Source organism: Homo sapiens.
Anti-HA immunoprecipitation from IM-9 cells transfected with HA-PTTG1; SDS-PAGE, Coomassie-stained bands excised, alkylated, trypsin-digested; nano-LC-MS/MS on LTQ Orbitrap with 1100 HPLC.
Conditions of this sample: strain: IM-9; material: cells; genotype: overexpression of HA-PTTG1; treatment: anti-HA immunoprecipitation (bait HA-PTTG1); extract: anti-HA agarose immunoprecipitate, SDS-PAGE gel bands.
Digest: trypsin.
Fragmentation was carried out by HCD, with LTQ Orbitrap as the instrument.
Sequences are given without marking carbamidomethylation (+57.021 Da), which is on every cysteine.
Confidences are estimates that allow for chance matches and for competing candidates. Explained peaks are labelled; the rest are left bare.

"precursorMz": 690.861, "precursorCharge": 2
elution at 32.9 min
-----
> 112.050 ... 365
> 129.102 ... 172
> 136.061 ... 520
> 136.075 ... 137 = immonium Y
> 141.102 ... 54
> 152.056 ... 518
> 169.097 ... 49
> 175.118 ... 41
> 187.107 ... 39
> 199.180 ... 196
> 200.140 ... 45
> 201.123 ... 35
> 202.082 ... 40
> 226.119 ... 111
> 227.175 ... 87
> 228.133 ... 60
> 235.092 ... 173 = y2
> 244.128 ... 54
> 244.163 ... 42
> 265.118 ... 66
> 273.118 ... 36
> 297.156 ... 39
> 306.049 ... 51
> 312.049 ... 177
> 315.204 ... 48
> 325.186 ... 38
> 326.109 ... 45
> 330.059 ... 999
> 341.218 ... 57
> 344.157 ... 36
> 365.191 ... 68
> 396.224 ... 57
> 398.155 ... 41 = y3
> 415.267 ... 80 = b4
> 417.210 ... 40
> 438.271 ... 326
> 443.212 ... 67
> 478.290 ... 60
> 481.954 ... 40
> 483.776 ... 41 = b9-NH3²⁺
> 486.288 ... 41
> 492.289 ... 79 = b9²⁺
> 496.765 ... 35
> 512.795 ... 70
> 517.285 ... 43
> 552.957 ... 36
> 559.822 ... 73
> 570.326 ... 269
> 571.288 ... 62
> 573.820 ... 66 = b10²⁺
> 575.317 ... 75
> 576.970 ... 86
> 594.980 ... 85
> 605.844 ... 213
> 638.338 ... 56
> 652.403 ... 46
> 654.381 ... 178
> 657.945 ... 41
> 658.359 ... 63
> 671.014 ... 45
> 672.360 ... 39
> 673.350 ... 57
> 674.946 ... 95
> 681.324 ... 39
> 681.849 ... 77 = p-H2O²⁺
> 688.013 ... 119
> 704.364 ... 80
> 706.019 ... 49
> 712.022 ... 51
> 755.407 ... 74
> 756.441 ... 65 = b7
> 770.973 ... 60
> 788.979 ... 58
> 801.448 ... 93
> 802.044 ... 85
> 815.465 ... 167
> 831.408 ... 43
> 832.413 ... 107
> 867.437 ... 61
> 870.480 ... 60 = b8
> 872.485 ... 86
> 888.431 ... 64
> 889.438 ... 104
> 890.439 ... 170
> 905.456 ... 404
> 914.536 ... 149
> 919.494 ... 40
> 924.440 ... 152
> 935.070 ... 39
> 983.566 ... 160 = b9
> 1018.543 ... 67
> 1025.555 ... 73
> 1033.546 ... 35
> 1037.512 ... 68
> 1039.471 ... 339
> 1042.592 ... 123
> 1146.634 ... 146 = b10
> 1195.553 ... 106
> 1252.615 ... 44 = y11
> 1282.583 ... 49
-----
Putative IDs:
  KTGKPMINLYTD | 0.70
Precursor neutral mass: 1379.707 Da